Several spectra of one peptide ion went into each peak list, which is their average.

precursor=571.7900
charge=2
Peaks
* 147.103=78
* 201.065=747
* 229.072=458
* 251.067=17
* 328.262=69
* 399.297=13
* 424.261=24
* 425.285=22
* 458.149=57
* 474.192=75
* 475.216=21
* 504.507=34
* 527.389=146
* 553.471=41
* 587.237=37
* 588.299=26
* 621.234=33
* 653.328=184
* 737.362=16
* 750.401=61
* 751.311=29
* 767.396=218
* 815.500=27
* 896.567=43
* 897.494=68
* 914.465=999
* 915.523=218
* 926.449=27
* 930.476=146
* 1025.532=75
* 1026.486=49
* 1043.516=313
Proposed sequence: VEFNTELYK (firm, 99%)
Theoretical neutral mass: 1141.5655 Da; Matched intensity: 42%; Stretches of unproven order: T5-K9
Ions assigned:
  653.33 y5
  767.40 y6
  914.47 y7
  1025.53 y8-H2O
  1026.49 y8-NH3
  1043.52 y8

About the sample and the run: Organism: Escherichia coli. Fragmentation | HCD.